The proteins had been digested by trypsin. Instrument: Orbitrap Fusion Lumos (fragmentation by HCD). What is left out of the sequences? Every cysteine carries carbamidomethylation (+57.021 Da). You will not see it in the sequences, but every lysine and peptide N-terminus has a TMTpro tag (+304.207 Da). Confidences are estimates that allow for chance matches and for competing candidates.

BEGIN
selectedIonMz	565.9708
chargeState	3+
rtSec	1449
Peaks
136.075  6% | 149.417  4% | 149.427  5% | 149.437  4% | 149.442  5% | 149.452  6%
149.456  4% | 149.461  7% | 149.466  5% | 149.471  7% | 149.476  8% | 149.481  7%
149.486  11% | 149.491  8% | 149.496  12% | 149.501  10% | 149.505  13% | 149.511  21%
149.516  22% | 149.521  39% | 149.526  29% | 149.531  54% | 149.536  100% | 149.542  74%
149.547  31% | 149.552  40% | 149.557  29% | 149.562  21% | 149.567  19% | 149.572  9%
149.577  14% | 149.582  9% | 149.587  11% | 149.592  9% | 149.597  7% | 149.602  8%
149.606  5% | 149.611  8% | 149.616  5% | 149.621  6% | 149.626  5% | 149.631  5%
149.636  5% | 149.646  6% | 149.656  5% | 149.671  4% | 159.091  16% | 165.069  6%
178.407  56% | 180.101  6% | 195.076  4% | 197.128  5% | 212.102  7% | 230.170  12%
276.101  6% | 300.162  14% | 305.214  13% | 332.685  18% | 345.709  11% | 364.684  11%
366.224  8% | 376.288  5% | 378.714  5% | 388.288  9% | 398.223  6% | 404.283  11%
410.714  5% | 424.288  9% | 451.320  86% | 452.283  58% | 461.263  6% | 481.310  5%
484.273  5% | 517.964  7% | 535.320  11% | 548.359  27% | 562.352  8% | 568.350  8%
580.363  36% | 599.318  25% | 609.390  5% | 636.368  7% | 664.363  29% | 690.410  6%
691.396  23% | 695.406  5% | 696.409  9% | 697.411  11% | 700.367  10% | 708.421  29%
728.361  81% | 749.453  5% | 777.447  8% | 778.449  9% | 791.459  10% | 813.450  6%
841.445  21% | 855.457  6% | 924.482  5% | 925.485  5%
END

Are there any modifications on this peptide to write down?
Yes. Present: oxidation on M2 and oxidation on M5.

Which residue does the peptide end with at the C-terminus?
Lysine (K)

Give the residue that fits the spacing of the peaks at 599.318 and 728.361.
The step is 129.043; glutamate (E) has residue mass 129.043 and matches it.

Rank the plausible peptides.
FM[+15.9949]ELM[+15.9949]QEK, 0.99

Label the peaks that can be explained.
ion	m/z
y1	451.320
y2	580.363
y3	708.421
y4	855.457
b1	452.283
b2	599.318
b3	728.361
b4	841.445
y2-H2O	562.352
y3-H2O	690.410
y3-NH3	691.396
y3-H2O²⁺	345.709
y4-CH4SO	791.459
b2-CH4SO	535.320
b3-CH4SO	664.363
b4-CH4SO	777.447
b5-CH4SO	924.482
a1	424.288
a3	700.367
a4	813.450
intact tag	305.214
b5-CH4SO M+1	925.485

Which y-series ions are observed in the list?
y1, y2, y3 and y4.